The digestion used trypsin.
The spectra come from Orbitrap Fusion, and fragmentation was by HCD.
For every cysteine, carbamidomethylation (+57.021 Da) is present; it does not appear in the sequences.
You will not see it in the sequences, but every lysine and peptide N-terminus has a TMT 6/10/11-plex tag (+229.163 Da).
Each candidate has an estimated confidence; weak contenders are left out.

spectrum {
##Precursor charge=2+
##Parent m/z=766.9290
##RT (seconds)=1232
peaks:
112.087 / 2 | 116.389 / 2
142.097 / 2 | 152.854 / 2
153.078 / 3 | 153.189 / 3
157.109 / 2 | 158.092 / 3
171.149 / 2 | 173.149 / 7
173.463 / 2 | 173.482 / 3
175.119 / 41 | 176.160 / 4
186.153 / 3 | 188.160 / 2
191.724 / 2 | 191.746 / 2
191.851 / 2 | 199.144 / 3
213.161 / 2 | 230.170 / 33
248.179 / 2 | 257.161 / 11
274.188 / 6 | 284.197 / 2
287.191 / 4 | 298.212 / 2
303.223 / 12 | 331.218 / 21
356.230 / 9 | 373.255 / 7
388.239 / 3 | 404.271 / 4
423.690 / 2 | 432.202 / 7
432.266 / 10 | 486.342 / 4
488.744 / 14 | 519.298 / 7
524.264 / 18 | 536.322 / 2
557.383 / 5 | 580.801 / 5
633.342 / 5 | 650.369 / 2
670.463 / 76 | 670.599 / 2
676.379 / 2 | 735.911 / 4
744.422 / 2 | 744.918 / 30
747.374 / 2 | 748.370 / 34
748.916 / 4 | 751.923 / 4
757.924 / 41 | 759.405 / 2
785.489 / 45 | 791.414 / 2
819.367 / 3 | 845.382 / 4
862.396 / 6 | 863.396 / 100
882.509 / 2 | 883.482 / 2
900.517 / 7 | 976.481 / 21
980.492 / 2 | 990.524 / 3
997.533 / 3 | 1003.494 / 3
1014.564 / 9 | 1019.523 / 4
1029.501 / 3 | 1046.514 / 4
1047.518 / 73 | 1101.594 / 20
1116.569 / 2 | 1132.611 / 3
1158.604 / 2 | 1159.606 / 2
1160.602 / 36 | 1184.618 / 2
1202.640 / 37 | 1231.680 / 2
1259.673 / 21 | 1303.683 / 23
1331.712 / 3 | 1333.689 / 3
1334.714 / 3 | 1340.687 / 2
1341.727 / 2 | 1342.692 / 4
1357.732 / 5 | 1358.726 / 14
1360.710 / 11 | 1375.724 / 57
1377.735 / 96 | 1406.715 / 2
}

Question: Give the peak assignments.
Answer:
112.087  Imm-R-NH3
157.109  y1-H2O
158.092  y1-NH3
171.149  int. VV-CO
175.119  y1
199.144  int. VV
213.161  int. IV
230.170  cleaved tag
257.161  y2-NH3
274.188  y2
284.197  int. AIV
298.212  int. LAI
303.223  a1
331.218  b1
356.230  y3-NH3
373.255  y3
404.271  a2
432.266  b2
486.342  y4
519.298  b3
557.383  y5
633.342  b4
670.463  y6
748.370  b5
757.924  precursor-H2O^2
785.489  y7
845.382  b6-H2O
863.396  b6
882.509  y8-H2O
900.517  y8
976.481  b7
997.533  y9-NH3
1014.564  y9
1019.523  a8
1029.501  b8-H2O
1047.518  b8
1101.594  y10
1132.611  a9
1160.602  b9
1202.640  y11
1231.680  a10
1259.673  b10

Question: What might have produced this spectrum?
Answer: TTSNDDLAIVVR (prob. 99%)

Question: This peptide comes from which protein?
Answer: Fungal lipase-type domain-containing protein (CHLRE_09g399400v5, A0A2K3DCY5), residues 221 to 232.

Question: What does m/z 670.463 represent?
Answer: m/z 670.463 is due to y6, that is, the last 6 residues (LAIVVR), charge 1+.

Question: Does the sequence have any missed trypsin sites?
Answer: Zero missed sites.